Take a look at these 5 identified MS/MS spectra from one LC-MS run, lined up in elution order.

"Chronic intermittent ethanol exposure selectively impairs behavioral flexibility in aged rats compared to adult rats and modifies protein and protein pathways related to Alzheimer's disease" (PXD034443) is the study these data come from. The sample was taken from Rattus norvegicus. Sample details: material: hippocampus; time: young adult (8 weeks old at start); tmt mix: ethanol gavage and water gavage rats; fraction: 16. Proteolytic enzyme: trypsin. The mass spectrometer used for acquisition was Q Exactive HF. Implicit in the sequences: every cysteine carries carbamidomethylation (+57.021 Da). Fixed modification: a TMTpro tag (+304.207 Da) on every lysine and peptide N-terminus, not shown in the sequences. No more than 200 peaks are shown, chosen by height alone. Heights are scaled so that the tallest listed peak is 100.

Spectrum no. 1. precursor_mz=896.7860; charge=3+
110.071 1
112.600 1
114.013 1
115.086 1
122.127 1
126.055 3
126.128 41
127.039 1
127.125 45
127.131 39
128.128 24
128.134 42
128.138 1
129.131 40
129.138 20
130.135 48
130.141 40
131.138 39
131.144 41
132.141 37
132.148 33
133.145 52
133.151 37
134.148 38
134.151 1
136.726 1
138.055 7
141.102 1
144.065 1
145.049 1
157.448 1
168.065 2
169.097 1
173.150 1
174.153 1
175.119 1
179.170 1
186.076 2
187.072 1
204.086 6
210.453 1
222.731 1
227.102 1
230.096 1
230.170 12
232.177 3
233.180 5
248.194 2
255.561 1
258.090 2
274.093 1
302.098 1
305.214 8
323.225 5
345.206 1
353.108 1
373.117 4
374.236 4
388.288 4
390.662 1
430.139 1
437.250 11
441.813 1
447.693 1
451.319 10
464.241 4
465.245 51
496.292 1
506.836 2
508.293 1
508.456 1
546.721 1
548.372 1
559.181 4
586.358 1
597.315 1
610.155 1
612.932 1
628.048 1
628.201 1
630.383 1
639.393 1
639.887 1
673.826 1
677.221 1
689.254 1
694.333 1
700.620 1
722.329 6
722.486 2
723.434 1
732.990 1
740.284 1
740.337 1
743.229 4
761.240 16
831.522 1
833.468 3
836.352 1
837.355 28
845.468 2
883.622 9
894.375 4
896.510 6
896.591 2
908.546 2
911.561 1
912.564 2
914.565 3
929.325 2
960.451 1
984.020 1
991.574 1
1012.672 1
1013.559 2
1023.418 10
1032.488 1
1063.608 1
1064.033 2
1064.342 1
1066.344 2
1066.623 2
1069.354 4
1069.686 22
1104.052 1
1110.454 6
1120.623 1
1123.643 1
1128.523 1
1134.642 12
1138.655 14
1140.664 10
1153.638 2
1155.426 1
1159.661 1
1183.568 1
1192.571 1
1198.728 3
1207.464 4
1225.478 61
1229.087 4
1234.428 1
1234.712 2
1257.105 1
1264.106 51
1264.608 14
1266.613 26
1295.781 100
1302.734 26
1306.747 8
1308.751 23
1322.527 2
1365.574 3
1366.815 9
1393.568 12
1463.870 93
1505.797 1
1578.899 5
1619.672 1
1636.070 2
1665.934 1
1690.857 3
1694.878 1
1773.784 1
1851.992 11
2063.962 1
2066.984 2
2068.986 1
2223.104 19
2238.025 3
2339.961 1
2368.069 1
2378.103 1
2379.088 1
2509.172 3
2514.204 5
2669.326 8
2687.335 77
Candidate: CPCDGESDPAPEGEKK
ID confidence: very high, 99%
Runners-up: none in contention
Mods: only the fixed ones; Theoretical neutral mass: 2687.3353 Da; Cleavages seen: 15 of 15; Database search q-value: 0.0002; Measured neutral mass: 2687.336 Da; Stretches of unproven order: none
What each peak is: 126.13 = tag reporter | 127.13 = tag reporter | 127.13 = tag reporter | 128.13 = tag reporter | 128.13 = tag reporter | 128.14 = tag reporter | 129.13 = tag reporter | 129.14 = tag reporter | 130.14 = tag reporter | 130.14 = tag reporter | 131.14 = tag reporter | 131.14 = tag reporter | 132.14 = tag reporter | 132.15 = tag reporter | 133.15 = tag reporter | 133.15 = tag reporter | 134.15 = tag reporter | 134.15 = tag reporter | 141.10 = internal PA-CO | 169.10 = internal PA | 187.07 = internal GE | 227.10 = internal PE | 230.10 = internal PC-CO | 258.09 = internal PC | 302.10 = internal DGE | 305.21 = intact tag | 373.12 = internal PCD | 430.14 = internal PCDG | 437.25 = a1 | 451.32 = y1 | 465.25 = b1 | 506.84 = y3²⁺ | 559.18 = internal PCDGE | 639.39 = y6-H2O²⁺ | 639.89 = y6-NH3²⁺ | 694.33 = a3 | 722.33 = b3 | 723.43 = y8-H2O²⁺ | 833.47 = y10²⁺ | 837.36 = b4 | 845.47 = internal PEGEK | 883.62 = y2 | 894.38 = b5 | 984.02 = y13²⁺ | 1012.67 = y3 | 1023.42 = b6 | 1064.03 = y14²⁺ | 1069.69 = y4 | 1110.45 = b7 | 1198.73 = y5 | 1207.46 = b8-H2O | 1225.48 = b8 | 1295.78 = y6 | 1322.53 = b9 | 1365.57 = a10 | 1366.82 = y7 | 1393.57 = b10 | 1463.87 = y8 | 1578.90 = y9 | 1619.67 = b12 | 1665.93 = y10 | 1851.99 = y12 | 2238.03 = b15

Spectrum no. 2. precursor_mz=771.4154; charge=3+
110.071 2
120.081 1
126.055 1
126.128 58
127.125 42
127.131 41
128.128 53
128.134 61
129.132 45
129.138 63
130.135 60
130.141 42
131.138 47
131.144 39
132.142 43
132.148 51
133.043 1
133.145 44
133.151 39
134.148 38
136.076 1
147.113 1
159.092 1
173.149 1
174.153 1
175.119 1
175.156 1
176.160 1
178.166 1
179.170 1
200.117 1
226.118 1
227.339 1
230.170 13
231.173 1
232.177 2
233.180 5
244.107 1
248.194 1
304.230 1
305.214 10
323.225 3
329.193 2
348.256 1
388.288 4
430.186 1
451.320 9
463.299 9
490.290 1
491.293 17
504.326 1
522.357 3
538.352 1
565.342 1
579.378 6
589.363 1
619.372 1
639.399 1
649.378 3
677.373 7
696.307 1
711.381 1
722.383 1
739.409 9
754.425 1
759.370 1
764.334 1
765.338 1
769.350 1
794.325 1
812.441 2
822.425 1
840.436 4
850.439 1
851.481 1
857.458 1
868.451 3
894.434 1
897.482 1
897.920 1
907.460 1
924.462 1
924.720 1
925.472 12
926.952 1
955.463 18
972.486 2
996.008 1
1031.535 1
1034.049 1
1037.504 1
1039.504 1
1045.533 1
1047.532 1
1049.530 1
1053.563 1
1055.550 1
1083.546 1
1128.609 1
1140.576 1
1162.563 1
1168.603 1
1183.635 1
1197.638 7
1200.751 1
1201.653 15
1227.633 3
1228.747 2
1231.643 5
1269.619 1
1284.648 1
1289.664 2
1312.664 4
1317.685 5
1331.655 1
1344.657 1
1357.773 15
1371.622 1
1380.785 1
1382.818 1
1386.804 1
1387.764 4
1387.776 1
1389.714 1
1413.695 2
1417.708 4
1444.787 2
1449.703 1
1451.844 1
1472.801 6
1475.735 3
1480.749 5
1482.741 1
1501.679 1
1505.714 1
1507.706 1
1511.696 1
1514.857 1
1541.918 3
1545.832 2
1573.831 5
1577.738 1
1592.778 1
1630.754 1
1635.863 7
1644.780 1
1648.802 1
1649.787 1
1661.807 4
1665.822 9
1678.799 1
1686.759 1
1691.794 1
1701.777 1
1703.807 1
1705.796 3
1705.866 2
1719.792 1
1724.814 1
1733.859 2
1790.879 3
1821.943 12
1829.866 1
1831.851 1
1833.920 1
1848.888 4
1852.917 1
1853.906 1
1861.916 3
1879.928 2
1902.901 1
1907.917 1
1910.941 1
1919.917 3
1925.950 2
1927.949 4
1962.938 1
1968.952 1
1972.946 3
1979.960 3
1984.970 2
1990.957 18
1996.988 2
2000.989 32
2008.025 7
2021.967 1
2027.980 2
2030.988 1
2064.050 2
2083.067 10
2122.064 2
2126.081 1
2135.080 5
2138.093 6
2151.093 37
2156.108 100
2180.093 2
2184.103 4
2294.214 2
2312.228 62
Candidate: WWYDKGECGAK
ID confidence: very high, 99%
Runners-up: none in contention
Mods: only the fixed ones; Theoretical neutral mass: 2311.2241 Da; Cleavages seen: 10 of 10; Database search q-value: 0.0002; Measured neutral mass: 2311.224 Da; Stretches of unproven order: none
What each peak is: 126.13 = tag reporter | 127.13 = tag reporter | 127.13 = tag reporter | 128.13 = tag reporter | 128.13 = tag reporter | 129.13 = tag reporter | 129.14 = tag reporter | 130.14 = tag reporter | 130.14 = tag reporter | 131.14 = tag reporter | 131.14 = tag reporter | 132.14 = tag reporter | 132.15 = tag reporter | 133.04 = C(cam) immonium | 133.15 = tag reporter | 133.15 = tag reporter | 134.15 = tag reporter | 136.08 = Y immonium | 159.09 = W immonium | 305.21 = intact tag | 451.32 = y1 | 463.30 = a1 | 491.29 = b1 | 522.36 = y2 | 579.38 = y3 | 619.37 = internal KGE | 649.38 = a2 | 677.37 = b2 | 722.38 = y4-NH3 | 739.41 = y4 | 812.44 = a3 | 822.43 = b3-H2O | 840.44 = b3 | 850.44 = y5-H2O | 868.45 = y5 | 897.48 = internal WYDK | 907.46 = y6-H2O | 925.47 = y6 | 955.46 = b4 | 1357.77 = y7 | 1387.76 = b5 | 1444.79 = b6 | 1472.80 = y8 | 1545.83 = a7 | 1573.83 = b7 | 1635.86 = y9 | 1705.87 = a8 | 1733.86 = b8 | 1790.88 = b9 | 1821.94 = y10 | 1833.92 = a10 | 1861.92 = b10 | 2312.23 = precursor

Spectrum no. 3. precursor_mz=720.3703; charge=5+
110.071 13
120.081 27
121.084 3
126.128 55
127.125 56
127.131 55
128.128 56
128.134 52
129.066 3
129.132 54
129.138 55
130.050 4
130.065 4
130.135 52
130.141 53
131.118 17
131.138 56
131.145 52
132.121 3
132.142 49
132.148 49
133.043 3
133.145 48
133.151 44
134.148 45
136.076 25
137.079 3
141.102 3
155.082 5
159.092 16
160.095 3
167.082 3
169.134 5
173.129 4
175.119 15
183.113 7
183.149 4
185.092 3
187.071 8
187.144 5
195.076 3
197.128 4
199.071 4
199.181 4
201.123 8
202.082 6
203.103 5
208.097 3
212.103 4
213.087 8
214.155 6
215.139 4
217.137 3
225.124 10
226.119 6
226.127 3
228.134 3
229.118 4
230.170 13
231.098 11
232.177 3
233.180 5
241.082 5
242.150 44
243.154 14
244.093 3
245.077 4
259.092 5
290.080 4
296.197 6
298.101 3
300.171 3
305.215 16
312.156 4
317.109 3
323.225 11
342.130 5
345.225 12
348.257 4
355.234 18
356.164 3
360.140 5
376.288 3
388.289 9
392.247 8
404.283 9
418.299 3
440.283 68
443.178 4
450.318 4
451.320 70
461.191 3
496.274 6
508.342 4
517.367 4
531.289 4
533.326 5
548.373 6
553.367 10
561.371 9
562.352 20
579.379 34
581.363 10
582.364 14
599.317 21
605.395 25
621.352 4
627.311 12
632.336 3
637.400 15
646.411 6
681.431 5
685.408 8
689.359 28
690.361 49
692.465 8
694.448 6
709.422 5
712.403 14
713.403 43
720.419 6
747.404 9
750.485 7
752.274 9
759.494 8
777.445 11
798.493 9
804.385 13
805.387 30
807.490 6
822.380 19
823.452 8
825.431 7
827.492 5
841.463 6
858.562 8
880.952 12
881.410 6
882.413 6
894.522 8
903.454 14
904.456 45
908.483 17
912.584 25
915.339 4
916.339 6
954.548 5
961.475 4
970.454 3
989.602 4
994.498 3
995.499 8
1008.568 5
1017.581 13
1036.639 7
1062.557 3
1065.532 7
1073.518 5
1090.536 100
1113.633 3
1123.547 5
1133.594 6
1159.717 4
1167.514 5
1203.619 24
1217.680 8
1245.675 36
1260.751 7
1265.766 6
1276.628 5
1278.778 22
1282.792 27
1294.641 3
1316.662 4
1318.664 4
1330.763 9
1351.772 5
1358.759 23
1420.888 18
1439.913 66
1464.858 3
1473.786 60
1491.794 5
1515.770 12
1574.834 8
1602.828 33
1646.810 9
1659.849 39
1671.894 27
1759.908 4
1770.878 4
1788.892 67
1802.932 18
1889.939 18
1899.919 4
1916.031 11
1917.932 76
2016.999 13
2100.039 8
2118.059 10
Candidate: SPQRPFPMIDEGEEVTEETLNSDIQK
ID confidence: very high, 99%
Runners-up: none in contention
Mods: only the fixed ones; Theoretical neutral mass: 3596.8165 Da; Cleavages seen: 18 of 25; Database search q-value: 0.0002; Measured neutral mass: 3596.815 Da; Stretches of unproven order: P2-Q3, R4-F6, P7-M8, E17-L20
What each peak is: 120.08 = F immonium | 121.08 = F immonium+i | 126.13 = tag reporter | 127.13 = tag reporter | 127.13 = tag reporter | 128.13 = tag reporter | 128.13 = tag reporter | 129.13 = tag reporter | 129.14 = tag reporter | 130.14 = tag reporter | 130.14 = tag reporter | 131.14 = tag reporter | 131.15 = tag reporter | 132.14 = tag reporter | 132.15 = tag reporter | 133.15 = tag reporter | 133.15 = tag reporter | 134.15 = tag reporter | 305.22 = intact tag | 317.11 = internal NSD | 342.13 = internal TEE-H2O | 360.14 = internal TEE | 392.25 = b1 | 451.32 = y1 | 461.19 = internal TEET | 496.27 = y6-NH3²⁺ | 561.37 = y2-H2O | 562.35 = y2-NH3 | 579.38 = y2 | 692.47 = y3 | 807.49 = y4 | 894.52 = y5 | 961.48 = y14-NH3²⁺ | 994.50 = y23³⁺ | 1008.57 = y6 | 1017.58 = b6 | 1217.68 = a8 | 1245.68 = b8 | 1330.76 = a9 | 1358.76 = b9 | 1473.79 = b10 | 1574.83 = a11 | 1602.83 = b11 | 1659.85 = b12 | 1770.88 = b13-H2O | 1788.89 = b13 | 1889.94 = a14 | 1899.92 = b14-H2O | 1917.93 = b14 | 2017.00 = b15 | 2100.04 = b16-H2O | 2118.06 = b16
Probably co-isolated: IQLMYIWVDGTGEGLR/3 at m/z 719.06, with 175.12 = y1 | 345.23 = y3 | 531.29 = y5 | 632.34 = y6 | 689.36 = y7 | 804.39 = y8 | 903.45 = y9 | 1351.77 = b8

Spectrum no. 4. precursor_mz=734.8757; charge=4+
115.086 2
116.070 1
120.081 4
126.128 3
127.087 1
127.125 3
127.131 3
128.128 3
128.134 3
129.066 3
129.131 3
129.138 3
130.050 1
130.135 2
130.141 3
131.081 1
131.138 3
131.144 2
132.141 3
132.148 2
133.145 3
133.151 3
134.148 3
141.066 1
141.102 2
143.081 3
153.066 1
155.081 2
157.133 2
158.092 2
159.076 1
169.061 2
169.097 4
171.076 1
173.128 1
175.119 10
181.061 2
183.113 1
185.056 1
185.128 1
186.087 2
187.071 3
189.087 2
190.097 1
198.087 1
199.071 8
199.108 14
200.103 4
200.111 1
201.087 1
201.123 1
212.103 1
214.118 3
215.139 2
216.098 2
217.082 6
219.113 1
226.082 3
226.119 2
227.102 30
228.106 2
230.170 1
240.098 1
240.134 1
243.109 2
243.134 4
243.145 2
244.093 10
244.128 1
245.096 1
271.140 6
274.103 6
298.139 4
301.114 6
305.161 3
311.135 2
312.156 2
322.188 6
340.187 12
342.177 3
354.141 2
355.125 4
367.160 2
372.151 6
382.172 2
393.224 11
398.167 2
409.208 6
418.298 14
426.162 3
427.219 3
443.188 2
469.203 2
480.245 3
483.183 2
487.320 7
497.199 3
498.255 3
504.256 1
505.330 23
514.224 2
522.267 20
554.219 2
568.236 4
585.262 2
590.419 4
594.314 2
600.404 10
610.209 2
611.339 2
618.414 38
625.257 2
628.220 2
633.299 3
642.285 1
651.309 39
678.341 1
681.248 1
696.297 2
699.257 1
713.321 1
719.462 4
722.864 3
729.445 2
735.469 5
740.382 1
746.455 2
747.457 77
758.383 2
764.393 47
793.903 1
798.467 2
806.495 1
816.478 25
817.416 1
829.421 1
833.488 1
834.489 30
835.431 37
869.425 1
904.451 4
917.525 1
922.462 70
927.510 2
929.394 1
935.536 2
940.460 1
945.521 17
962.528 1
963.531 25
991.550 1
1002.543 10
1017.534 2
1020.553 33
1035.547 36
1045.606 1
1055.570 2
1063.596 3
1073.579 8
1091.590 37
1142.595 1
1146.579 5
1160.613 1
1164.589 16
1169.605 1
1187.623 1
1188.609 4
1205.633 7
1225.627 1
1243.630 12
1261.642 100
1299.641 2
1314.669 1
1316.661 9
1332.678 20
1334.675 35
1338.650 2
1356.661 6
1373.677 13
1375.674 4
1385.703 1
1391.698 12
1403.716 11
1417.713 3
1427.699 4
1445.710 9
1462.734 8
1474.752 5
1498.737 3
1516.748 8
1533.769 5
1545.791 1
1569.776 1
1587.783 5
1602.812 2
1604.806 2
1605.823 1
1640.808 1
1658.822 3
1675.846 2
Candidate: LSLESEGANEGAAAAPELSALEEAFR
ID confidence: very high, 99%
Runners-up: none in contention
Mods: only the fixed ones; Theoretical neutral mass: 2935.4736 Da; Cleavages seen: 25 of 25; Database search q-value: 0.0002; Measured neutral mass: 2935.474 Da; Stretches of unproven order: none
What each peak is: 115.09 = internal AA-CO | 120.08 = F immonium | 126.13 = tag reporter | 127.13 = tag reporter | 127.13 = tag reporter | 128.13 = tag reporter | 128.13 = tag reporter | 129.07 = internal GA | 129.13 = tag reporter | 129.14 = tag reporter | 130.14 = tag reporter | 130.14 = tag reporter | 131.08 = internal SA-CO | 131.14 = tag reporter | 131.14 = tag reporter | 132.14 = tag reporter | 132.15 = tag reporter | 133.15 = tag reporter | 133.15 = tag reporter | 134.15 = tag reporter | 141.07 = internal SA-H2O | 141.10 = internal AP-CO | 143.08 = internal AA | 157.13 = internal AL-CO | 158.09 = y1-NH3 | 159.08 = internal SA | 169.06 = internal EG-H2O | 169.10 = internal AP | 173.13 = internal SL-CO | 175.12 = y1 | 183.11 = internal SL-H2O | 185.13 = internal AL | 186.09 = internal AN | 187.07 = internal EG | 189.09 = internal ES-CO | 199.07 = internal ES-H2O | 199.11 = internal PE-CO | 200.10 = internal GAA | 200.11 = internal PE-CO+i | 201.09 = internal EA | 201.12 = internal SL | 214.12 = internal AAA | 215.14 = internal LE-CO | 216.10 = internal NE-CO | 217.08 = internal ES | 219.11 = internal AF | 226.08 = internal NE-H2O | 227.10 = internal PE | 228.11 = internal PE+i | 240.13 = internal AAP | 243.11 = internal GAN | 243.13 = internal LE | 244.09 = internal NE | 245.10 = internal NE+i | 271.14 = internal GAAA | 274.10 = internal SEG | 298.14 = internal APE | 301.11 = internal NEG | 305.16 = y2-NH3 | 322.19 = y2 | 340.19 = internal PEL | 372.15 = internal EGAN | 393.22 = y3 | 418.30 = b1 | 427.22 = internal PELS | 487.32 = b2-H2O | 498.26 = internal PELSA | 504.26 = y4-H2O | 505.33 = b2 | 522.27 = y4 | 590.42 = a3 | 600.40 = b3-H2O | 611.34 = internal PELSAL | 618.41 = b3 | 633.30 = y5-H2O | 651.31 = y5 | 719.46 = a4 | 729.45 = b4-H2O | 747.46 = b4 | 764.39 = y6 | 806.50 = a5 | 816.48 = b5-H2O | 817.42 = y7-H2O | 834.49 = b5 | 835.43 = y7 | 904.45 = y8-H2O | 922.46 = y8 | 935.54 = a6 | 945.52 = b6-H2O | 963.53 = b6 | 1002.54 = b7-H2O | 1017.53 = y9-H2O | 1020.55 = b7 | 1035.55 = y9 | 1063.60 = a8 | 1073.58 = b8-H2O | 1091.59 = b8 | 1146.58 = y10-H2O | 1164.59 = y10 | 1187.62 = b9-H2O | 1188.61 = b9-NH3 | 1205.63 = b9 | 1243.63 = y11-H2O | 1261.64 = y11 | 1314.67 = y12-H2O | 1316.66 = b10-H2O | 1332.68 = y12 | 1334.68 = b10 | 1373.68 = b11-H2O | 1385.70 = y13-H2O | 1391.70 = b11 | 1403.72 = y13 | 1445.71 = b12-NH3 | 1462.73 = b12 | 1474.75 = y14 | 1516.75 = b13-NH3 | 1533.77 = b13 | 1545.79 = y15 | 1587.78 = b14-NH3 | 1602.81 = y16 | 1604.81 = b14 | 1658.82 = b15-NH3 | 1675.85 = b15

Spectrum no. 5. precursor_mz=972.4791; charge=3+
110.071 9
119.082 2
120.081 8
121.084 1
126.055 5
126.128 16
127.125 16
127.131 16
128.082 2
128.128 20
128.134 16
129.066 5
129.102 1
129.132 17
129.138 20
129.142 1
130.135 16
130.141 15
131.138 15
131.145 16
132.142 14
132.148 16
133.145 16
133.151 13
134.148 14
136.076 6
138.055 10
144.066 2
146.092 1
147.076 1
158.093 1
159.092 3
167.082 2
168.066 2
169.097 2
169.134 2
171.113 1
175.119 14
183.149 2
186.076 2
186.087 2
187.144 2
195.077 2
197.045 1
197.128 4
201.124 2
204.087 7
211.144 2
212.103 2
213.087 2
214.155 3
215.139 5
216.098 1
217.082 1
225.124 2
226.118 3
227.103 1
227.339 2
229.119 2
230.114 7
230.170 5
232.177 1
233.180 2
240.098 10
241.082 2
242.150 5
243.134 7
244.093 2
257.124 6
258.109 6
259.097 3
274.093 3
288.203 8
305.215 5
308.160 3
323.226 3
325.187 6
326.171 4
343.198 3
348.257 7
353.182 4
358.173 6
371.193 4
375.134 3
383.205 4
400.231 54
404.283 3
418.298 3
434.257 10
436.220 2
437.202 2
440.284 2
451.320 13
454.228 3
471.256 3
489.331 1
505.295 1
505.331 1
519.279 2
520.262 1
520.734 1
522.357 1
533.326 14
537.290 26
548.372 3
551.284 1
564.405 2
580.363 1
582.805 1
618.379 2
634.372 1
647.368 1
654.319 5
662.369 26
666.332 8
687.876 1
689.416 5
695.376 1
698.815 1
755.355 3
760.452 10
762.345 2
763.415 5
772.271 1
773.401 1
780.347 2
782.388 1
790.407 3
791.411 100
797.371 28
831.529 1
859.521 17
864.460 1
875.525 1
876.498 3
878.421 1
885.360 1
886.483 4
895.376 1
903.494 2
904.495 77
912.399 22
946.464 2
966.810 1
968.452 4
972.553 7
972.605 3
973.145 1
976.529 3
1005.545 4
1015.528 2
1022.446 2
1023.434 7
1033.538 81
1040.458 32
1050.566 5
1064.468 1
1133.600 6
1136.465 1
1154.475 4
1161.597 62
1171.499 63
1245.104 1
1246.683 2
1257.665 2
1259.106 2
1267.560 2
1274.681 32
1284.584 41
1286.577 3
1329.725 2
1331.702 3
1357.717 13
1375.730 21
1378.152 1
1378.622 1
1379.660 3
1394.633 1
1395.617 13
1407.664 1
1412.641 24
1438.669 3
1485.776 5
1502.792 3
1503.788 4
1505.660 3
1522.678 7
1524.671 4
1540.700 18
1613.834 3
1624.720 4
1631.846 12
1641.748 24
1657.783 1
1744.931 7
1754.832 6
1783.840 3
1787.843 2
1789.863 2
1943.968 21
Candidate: EVEELEQLTQQLMQDMEHPQR
ID confidence: very high, 99%
Runners-up: none in contention
Mods: only the fixed ones; Theoretical neutral mass: 2914.4125 Da; Cleavages seen: 19 of 20; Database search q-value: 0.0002; Measured neutral mass: 2914.415 Da; Stretches of unproven order: P19-Q20
What each peak is: 110.07 = H immonium | 126.13 = tag reporter | 127.13 = tag reporter | 127.13 = tag reporter | 128.13 = tag reporter | 128.13 = tag reporter | 129.13 = tag reporter | 129.14 = tag reporter | 129.14 = tag reporter | 130.14 = tag reporter | 130.14 = tag reporter | 131.14 = tag reporter | 131.15 = tag reporter | 132.14 = tag reporter | 132.15 = tag reporter | 133.15 = tag reporter | 133.15 = tag reporter | 134.15 = tag reporter | 158.09 = y1-NH3 | 175.12 = y1 | 187.14 = internal LT-CO | 197.13 = internal LT-H2O | 201.12 = internal VE-CO | 212.10 = internal TQ-H2O | 214.16 = internal QL-CO | 215.14 = internal LT | 216.10 = internal QD-CO | 225.12 = internal EL-H2O | 226.12 = internal PQ | 229.12 = internal VE | 230.11 = internal TQ | 240.10 = internal EQ-H2O | 242.15 = internal QL | 243.13 = internal EL | 244.09 = internal QD | 257.12 = internal QQ | 258.11 = internal EQ | 305.22 = intact tag | 325.19 = internal QLT-H2O | 343.20 = internal QLT | 353.18 = internal LEQ-H2O | 358.17 = internal TQQ | 371.19 = internal LEQ | 375.13 = internal MQD | 383.21 = y3-NH3 | 400.23 = y3 | 434.26 = b1 | 471.26 = internal QLTQ | 505.33 = a2 | 519.28 = y4-H2O | 520.26 = y4-NH3 | 520.73 = y8²⁺ | 533.33 = b2 | 537.29 = y4 | 634.37 = a3 | 662.37 = b3 | 666.33 = y5 | 762.35 = y12-NH3²⁺ | 763.42 = a4 | 773.40 = b4-H2O | 780.35 = y6-NH3 | 791.41 = b4 | 797.37 = y6 | 876.50 = a5 | 886.48 = b5-H2O | 895.38 = y7-NH3 | 904.50 = b5 | 912.40 = y7 | 966.81 = precursor-NH3³⁺ | 1005.55 = a6 | 1015.53 = b6-H2O | 1022.45 = y8-H2O | 1023.43 = y8-NH3 | 1033.54 = b6 | 1040.46 = y8 | 1133.60 = a7 | 1154.48 = y9-NH3 | 1161.60 = b7 | 1171.50 = y9 | 1246.68 = a8 | 1257.67 = b8-NH3 | 1267.56 = y10-NH3 | 1274.68 = b8 | 1284.58 = y10 | 1357.72 = b9-H2O | 1375.73 = b9 | 1394.63 = y11-H2O | 1395.62 = y11-NH3 | 1412.64 = y11 | 1485.78 = b10-H2O | 1503.79 = b10 | 1522.68 = y12-H2O | 1540.70 = y12 | 1613.83 = b11-H2O | 1624.72 = y13-NH3 | 1631.85 = b11 | 1641.75 = y13 | 1744.93 = b12 | 1754.83 = y14